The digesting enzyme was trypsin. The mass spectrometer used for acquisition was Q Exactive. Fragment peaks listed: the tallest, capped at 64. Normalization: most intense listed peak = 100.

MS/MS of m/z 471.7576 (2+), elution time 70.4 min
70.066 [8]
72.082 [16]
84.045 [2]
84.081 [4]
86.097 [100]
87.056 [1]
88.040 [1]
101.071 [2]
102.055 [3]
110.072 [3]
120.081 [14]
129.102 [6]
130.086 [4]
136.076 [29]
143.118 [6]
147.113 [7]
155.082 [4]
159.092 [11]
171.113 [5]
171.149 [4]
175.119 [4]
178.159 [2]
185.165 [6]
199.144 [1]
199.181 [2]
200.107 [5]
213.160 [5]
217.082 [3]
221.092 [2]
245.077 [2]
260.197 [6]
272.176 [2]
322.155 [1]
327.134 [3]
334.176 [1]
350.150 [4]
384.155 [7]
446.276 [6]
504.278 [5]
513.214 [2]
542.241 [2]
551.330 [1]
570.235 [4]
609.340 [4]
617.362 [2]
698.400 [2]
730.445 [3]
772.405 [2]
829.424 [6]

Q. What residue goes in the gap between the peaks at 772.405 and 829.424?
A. Gap of 57.019 observed, consistent with residue mass 57.021 for glycine (G).

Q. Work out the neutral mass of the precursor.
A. The m/z less the proton mass (1.00728), all multiplied by 2, is 941.501 Da.

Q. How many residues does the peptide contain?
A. 7 amino acid residues.

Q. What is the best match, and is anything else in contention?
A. LGYYWIK
Estimated confidence: 0.99
Also possible: -

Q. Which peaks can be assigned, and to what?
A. 84.081 immonium K-NH3, 86.097 immonium L/I, 129.102 y1-H2O, 130.086 y1-NH3, 136.076 immonium Y, 143.118 a2, 147.113 y1, 159.092 immonium W, 171.113 b2, 221.092 internal-GY, 260.197 y2, 322.155 internal-YW-CO, 327.134 internal-YY, 334.176 b3, 350.150 internal-YW, 384.155 internal-GYY, 446.276 y3, 513.214 internal-YYW, 570.235 internal-GYYW, 609.340 y4, 772.405 y5, 829.424 y6

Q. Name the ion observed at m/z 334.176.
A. The ion observed at m/z 334.176 is b3. It represents the first 3 residues (LGY), charge 1+.

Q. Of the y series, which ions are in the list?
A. y1, y2, y3, y4, y5 and y6.